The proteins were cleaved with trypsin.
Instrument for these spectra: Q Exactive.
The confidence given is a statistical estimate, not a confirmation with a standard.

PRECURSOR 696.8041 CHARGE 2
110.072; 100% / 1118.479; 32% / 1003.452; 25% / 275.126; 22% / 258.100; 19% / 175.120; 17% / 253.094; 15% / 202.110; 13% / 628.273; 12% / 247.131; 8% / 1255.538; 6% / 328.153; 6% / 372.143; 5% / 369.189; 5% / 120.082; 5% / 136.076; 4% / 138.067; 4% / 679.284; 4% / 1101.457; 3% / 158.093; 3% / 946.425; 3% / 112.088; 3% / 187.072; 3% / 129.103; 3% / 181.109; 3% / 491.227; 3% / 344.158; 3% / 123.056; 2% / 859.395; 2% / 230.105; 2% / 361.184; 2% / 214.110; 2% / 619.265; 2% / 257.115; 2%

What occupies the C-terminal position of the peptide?
R (arginine).

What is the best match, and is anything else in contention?
HHDGSYSTFGER
Est. probability: 99%
Other candidates: -

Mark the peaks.
y1 (175.12); y3 (361.18); y7 (859.40); y8 (946.43); y9 (1003.45); y10 (1118.48); y11 (1255.54); y11^2 (628.27); b2 (275.13); y1-NH3 (158.09); y3-NH3 (344.16); y4-NH3 (491.23); y10-NH3 (1101.46); y11-H2O^2 (619.27); b2-H2O (257.12); b3-H2O (372.14); a2 (247.13); int(GE) (187.07); int(HD) (253.09); imm. H (110.07); imm. R-NH3 (112.09); imm. F (120.08); imm. Y (136.08)

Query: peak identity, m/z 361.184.
The peak at m/z 361.184 is assigned to y3, which represents the last 3 residues (GER), charge 1+.